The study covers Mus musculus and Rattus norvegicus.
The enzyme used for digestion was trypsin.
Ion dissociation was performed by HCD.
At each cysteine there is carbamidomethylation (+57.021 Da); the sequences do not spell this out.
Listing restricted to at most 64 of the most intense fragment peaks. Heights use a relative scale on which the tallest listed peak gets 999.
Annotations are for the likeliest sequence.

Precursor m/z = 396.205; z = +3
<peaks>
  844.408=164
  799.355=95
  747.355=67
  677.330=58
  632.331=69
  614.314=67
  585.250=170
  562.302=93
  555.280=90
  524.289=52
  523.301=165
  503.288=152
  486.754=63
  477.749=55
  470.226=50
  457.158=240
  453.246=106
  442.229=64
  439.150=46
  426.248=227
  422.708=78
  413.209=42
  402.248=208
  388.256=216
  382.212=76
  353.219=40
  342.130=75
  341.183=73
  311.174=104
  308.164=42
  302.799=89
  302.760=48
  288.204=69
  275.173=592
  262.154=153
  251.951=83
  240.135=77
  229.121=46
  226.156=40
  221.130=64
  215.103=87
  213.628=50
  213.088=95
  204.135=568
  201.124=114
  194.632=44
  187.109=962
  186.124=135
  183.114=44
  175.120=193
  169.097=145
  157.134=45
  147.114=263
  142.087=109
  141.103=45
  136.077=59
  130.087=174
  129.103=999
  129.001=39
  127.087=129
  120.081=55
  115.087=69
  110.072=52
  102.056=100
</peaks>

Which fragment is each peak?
{"y1": 147.114, "y2": 204.135, "y3": 275.173, "y4": 388.256, "y4^2": 194.632, "y5": 503.288, "y6": 632.331, "y7": 747.355, "y8": 844.408, "y8^2": 422.708, "y9^2": 486.754, "b2": 215.103, "b5": 555.280, "b7": 799.355, "y1-H2O": 129.103, "y1-NH3": 130.087, "y2-H2O": 186.124, "y6-H2O": 614.314, "y9-H2O^2": 477.749, "a2": 187.109, "internal DL-CO": 201.124, "internal PD": 213.088, "internal KP": 226.156, "internal DL": 229.121, "internal KPD": 341.183, "internal PDE": 342.130, "internal PDED": 457.158, "internal KPDE": 470.226, "imm. E": 102.056}

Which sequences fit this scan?
DVKPDEDLAGK - 99%
Further peaks fit a co-eluting peptide: AAPAAAAAAPPGPR, charge 3, m/z 396.89; its peaks: y1 175.120, b3 240.135, b4 311.174, b5 382.212, y4 426.248, b6 453.246, y5 523.301